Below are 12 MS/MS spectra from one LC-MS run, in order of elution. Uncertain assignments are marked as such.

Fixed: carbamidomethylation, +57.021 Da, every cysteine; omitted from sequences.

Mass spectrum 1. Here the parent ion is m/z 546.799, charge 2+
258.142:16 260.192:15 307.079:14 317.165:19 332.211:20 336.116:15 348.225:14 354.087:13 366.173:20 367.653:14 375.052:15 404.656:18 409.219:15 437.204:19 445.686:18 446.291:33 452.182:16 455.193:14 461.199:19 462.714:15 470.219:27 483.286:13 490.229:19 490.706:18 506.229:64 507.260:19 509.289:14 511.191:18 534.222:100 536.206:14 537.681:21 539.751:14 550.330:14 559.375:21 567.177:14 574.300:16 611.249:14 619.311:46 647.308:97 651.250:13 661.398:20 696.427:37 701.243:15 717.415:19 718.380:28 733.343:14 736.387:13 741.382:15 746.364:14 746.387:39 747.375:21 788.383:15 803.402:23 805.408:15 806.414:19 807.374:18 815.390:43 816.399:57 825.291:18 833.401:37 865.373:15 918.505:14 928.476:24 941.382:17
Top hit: (-18.01)-EVGEHLVSIK (confidence 0.35)
Observed mass: 1091.583 Da
Marked peaks: {"260.192": "y2", "446.291": "y4", "559.375": "y5", "696.427": "y6", "534.222": "b5", "647.308": "b6", "746.387": "b7", "833.401": "b8", "815.390": "b8-H2O", "928.476": "b9-H2O", "506.229": "a5", "619.311": "a6", "718.380": "a7", "805.408": "a8"}

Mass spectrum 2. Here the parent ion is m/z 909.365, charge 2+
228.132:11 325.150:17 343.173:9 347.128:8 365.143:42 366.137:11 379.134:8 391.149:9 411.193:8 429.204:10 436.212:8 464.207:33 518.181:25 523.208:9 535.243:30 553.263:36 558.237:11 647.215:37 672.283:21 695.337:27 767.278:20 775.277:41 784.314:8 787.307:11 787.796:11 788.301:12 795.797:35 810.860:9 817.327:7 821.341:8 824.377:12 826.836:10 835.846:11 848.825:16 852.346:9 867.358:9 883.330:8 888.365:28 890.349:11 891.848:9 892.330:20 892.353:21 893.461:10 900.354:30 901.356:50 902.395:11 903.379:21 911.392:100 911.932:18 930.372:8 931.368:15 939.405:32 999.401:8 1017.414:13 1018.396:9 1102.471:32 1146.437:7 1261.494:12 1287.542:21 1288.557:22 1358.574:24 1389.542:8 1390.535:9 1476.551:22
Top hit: NLNSENEELQEHCAM (confidence 0.99)
Calculated monoisotopic mass: 1816.7356 Da
Bonds covered: 11 of 14
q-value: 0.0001
Observed mass: 1816.715 Da
Marked peaks: {"518.181": "y4", "647.215": "y5", "775.277": "y6", "888.365": "y7", "1017.414": "y8", "1146.437": "y9", "1389.542": "y11", "1476.551": "y12", "795.797": "y13²⁺", "852.346": "y14²⁺", "228.132": "b2", "429.204": "b4", "558.237": "b5", "672.283": "b6", "930.372": "b8", "999.401": "y8-H2O", "787.307": "y13-NH3²⁺", "325.150": "b3-NH3", "411.193": "b4-H2O", "784.314": "b7-NH3", "900.354": "prec-H2O²⁺", "1390.535": "y11+i"}

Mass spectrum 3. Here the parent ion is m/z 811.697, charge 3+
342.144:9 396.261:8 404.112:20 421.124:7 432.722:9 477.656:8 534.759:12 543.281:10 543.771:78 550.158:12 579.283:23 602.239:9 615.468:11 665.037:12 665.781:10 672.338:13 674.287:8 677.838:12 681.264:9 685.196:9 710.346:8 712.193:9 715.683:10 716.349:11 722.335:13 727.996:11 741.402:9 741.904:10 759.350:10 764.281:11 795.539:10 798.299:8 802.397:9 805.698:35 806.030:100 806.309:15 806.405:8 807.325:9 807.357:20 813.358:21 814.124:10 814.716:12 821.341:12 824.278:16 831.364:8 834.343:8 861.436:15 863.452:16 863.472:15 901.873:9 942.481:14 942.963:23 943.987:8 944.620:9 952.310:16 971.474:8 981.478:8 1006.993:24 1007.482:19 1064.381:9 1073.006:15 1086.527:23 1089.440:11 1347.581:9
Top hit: ECMECLEKPVAPQNDKN(+0.98)EIK (confidence 0.30) or ECMECLEKPVAPQN(+0.98)DKNEIK (confidence 0.20)
The site of the modification is ambiguous.
Observed mass: 2432.069 Da
Marked peaks for the first candidate: {"861.436": "y7", "1086.527": "y9", "543.771": "y9²⁺", "579.283": "y10²⁺", "741.402": "y13²⁺", "942.481": "y16²⁺", "1006.993": "y17²⁺", "421.124": "b3", "550.158": "b4", "952.310": "b7", "1347.581": "b11", "674.287": "b11²⁺", "971.474": "y8-H2O", "534.759": "y9-H2O²⁺", "665.781": "b11-NH3²⁺", "805.698": "prec-H2O³⁺", "806.030": "prec-NH3³⁺", "396.261": "internal-KPVA", "741.904": "y13²⁺+i"}

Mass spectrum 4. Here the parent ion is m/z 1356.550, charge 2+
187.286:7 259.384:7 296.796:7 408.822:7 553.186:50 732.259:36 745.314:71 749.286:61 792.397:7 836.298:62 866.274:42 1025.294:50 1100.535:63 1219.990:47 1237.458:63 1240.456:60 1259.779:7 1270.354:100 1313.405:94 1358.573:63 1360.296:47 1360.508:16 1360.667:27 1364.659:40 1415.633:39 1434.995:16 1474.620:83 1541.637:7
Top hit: CPPGSSYSPCGSPCPATCSSLNDPR at M+1 (confidence 0.55)
Observed mass: 2711.085 Da (M+1 peak)
Marked peaks: {"1474.620": "y13", "749.286": "b7", "1237.458": "b12"}

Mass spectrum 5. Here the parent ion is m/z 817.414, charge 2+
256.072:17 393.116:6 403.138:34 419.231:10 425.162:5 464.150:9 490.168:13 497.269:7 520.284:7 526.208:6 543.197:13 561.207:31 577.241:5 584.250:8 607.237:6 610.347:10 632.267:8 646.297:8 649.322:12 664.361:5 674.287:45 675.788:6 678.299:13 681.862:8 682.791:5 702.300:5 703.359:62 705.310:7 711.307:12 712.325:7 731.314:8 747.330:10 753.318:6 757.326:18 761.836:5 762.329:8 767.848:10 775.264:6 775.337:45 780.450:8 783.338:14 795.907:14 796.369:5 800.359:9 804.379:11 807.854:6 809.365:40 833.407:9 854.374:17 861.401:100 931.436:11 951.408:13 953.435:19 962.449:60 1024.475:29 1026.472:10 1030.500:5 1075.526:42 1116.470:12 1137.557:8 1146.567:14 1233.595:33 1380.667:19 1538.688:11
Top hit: LDPK(+43.01)IAVAAQNCYK (confidence 0.40)
Observed mass: 1632.813 Da
Marked peaks: {"584.250": "y4", "783.338": "y6", "854.374": "y7", "953.435": "y8", "1024.475": "y9", "1137.557": "y10", "703.359": "y12²⁺", "497.269": "b4", "610.347": "b5", "780.450": "b7", "664.361": "b6-NH3"}

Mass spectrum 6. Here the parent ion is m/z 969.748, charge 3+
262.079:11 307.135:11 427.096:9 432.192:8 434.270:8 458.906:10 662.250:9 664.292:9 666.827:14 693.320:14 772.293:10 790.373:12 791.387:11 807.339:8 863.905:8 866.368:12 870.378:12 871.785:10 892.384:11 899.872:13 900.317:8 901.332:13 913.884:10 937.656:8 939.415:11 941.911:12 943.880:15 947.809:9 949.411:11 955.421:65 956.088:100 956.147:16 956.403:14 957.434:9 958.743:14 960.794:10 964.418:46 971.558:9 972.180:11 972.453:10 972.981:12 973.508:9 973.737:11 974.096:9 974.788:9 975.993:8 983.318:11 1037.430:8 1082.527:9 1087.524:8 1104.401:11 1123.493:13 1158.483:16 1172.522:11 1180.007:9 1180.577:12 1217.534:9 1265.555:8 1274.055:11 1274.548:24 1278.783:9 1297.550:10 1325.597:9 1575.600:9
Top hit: TCVADESHAGCEK(+43.01)SLHTLFGDELCK (confidence 0.35)
Observed mass: 2906.222 Da
Marked peaks: {"307.135": "y2", "664.292": "y5", "1082.527": "y9", "666.827": "y11²⁺", "1274.055": "y22²⁺", "262.079": "b2", "432.192": "b4", "1575.600": "b14", "1180.007": "b21²⁺", "1172.522": "y20-NH3²⁺", "1265.555": "y22-NH3²⁺", "1274.548": "y22²⁺+i"}

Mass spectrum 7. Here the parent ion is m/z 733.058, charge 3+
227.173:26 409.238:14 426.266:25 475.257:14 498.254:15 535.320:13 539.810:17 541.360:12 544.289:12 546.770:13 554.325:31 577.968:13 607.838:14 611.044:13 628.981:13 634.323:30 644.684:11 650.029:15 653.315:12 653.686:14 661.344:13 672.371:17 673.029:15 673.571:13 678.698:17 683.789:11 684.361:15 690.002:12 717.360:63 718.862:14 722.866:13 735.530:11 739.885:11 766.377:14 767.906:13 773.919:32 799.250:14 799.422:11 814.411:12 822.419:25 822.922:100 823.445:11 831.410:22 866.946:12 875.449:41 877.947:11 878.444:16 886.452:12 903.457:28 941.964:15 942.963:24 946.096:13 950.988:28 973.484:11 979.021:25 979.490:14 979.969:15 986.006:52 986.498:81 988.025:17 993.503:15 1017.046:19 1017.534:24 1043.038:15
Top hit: LLAQQPLPVHQPHSLVSEGF (confidence 0.75)
Observed mass: 2196.152 Da
Marked peaks: {"717.360": "y13²⁺", "822.419": "y15²⁺", "886.452": "y16²⁺", "986.006": "y18²⁺", "227.173": "b2", "426.266": "b4", "554.325": "b5", "773.919": "b14²⁺", "988.025": "b18²⁺", "877.947": "y16-NH3²⁺", "941.964": "y17-NH3²⁺", "409.238": "b4-NH3", "979.021": "b18-H2O²⁺", "878.444": "y16-NH3²⁺+i"}

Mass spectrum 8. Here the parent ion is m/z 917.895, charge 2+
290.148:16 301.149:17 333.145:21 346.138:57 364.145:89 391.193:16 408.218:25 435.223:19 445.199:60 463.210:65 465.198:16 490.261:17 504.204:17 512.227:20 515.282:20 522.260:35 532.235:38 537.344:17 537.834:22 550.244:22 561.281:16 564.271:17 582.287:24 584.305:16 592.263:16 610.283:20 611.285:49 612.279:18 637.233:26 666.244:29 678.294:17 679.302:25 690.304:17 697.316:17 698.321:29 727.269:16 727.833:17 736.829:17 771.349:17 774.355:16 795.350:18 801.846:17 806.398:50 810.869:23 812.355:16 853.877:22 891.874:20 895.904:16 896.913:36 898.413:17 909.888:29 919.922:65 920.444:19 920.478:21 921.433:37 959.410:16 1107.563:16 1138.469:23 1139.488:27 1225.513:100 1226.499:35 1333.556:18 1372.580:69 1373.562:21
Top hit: ESFVFSGCDGNLNNFK (confidence 0.90)
Calculated monoisotopic mass: 1833.7992 Da
Bonds covered: 8 of 15
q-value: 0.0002
Observed mass: 1833.775 Da
Marked peaks: {"408.218": "y3", "522.260": "y4", "806.398": "y7", "921.433": "y8", "1138.469": "y10", "1225.513": "y11", "1372.580": "y12", "364.145": "b3", "463.210": "b4", "610.283": "b5", "697.316": "b6", "391.193": "y3-NH3", "532.235": "y9-H2O²⁺", "678.294": "y12-NH3²⁺", "346.138": "b3-H2O", "445.199": "b4-H2O", "592.263": "b5-H2O", "679.302": "b6-H2O", "582.287": "a5"}

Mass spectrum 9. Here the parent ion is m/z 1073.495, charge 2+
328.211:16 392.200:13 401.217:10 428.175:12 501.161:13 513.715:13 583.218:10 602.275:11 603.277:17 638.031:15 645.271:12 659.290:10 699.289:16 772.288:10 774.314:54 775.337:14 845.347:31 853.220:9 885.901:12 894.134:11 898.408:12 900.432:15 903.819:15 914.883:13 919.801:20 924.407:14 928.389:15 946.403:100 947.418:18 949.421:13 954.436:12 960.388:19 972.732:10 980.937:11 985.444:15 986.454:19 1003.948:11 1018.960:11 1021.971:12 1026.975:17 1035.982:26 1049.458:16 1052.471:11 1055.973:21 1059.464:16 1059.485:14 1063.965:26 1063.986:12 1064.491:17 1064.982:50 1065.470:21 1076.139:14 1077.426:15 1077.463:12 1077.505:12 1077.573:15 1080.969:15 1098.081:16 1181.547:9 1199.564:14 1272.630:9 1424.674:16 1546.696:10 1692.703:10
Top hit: ALNPSHFMSTITAN(+0.98)GPENSVG at M+1 (confidence 0.90)
Calculated monoisotopic mass: 2143.9844 Da
Bonds covered: 9 of 20
Observed mass: 2144.975 Da (M+1 peak)
Marked peaks: {"602.275": "y6", "659.290": "y7", "774.314": "y8", "845.347": "y9", "946.403": "y10", "1059.485": "y11", "980.937": "y19²⁺", "898.408": "b8", "985.444": "b9", "1199.564": "b11", "928.389": "y10-H2O", "914.883": "y18-H2O²⁺", "603.277": "b6-NH3", "1181.547": "b11-H2O", "1026.975": "b20-NH3²⁺", "1063.986": "prec-H2O²⁺", "1064.491": "prec-NH3²⁺", "428.175": "internal-PENS", "986.454": "b9+i"}

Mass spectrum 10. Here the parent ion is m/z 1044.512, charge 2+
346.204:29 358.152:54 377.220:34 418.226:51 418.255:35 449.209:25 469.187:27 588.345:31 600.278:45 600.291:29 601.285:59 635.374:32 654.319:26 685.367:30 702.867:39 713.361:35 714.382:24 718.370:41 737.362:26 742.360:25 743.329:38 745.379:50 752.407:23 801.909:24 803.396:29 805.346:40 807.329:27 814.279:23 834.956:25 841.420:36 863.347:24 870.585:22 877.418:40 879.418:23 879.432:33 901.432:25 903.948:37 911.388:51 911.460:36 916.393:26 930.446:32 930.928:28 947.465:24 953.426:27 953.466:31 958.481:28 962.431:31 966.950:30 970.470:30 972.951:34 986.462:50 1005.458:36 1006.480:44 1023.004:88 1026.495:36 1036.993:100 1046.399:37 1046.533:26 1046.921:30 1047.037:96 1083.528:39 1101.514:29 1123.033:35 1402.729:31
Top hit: EVEELLQEIQCEK(+43.01)AQAK (confidence 0.65) or EVEELLQEIQCEKAQAK(+43.01) (confidence 0.25)
The site of the modification is ambiguous.
Observed mass: 2087.009 Da
Marked peaks for the first candidate: {"346.204": "y3", "588.345": "y5", "877.418": "y7", "1005.458": "y8", "930.446": "y15²⁺", "358.152": "b3", "600.291": "b5", "713.361": "b6", "841.420": "b7", "970.470": "b8", "1083.528": "b9", "1101.514": "y9-NH3", "469.187": "b4-H2O", "953.426": "b8-NH3", "962.431": "b16-H2O²⁺", "685.367": "a6"}

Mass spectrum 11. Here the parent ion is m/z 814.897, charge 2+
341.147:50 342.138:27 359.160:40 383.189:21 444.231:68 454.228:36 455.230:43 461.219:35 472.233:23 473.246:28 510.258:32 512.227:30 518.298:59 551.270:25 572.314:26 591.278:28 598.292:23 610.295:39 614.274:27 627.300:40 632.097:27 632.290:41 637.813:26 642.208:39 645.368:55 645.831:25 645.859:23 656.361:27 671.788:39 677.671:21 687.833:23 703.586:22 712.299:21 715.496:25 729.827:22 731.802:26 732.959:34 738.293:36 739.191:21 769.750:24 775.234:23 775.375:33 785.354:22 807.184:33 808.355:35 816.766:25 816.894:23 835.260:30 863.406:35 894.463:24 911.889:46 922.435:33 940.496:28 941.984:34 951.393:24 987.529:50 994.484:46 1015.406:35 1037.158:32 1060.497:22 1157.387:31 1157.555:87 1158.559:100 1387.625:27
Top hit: SSPSLPPTSPCPALAF (confidence 0.85)
Calculated monoisotopic mass: 1627.7916 Da
Bonds covered: 5 of 15
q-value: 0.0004
Observed mass: 1627.779 Da
Marked peaks: {"518.298": "y5", "775.375": "y7", "1060.497": "y10", "1157.555": "y11", "359.160": "b4", "472.233": "b5", "341.147": "b4-H2O", "454.228": "b5-H2O", "551.270": "b6-H2O", "1158.559": "y11+i"}

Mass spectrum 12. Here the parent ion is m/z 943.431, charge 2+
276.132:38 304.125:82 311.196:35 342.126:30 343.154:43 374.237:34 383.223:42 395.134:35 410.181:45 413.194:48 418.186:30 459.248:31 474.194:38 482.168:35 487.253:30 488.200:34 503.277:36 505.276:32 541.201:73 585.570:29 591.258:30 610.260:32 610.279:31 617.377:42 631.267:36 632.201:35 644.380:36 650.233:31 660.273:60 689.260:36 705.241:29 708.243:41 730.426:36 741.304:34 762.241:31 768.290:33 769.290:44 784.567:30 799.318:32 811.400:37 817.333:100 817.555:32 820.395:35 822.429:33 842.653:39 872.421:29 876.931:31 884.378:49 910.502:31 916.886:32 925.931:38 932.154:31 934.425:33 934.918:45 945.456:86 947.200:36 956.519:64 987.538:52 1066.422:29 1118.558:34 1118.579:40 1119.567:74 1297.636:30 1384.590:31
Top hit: SCFSANTMEEIIENLK (confidence 0.65)
Observed mass: 1884.847 Da
Marked peaks: {"374.237": "y3", "503.277": "y4", "987.538": "y8", "1118.579": "y9", "395.134": "b3", "482.168": "b4", "768.290": "b7", "934.425": "prec-H2O²⁺", "934.918": "prec-NH3²⁺"}

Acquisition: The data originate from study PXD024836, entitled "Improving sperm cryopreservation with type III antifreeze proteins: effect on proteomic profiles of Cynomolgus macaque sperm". Recorded for this sample: organism: Macaca fascicularis; material: sperm. Proteolytic enzyme: trypsin. The experiment used timsTOF Pro as its mass spectrometer.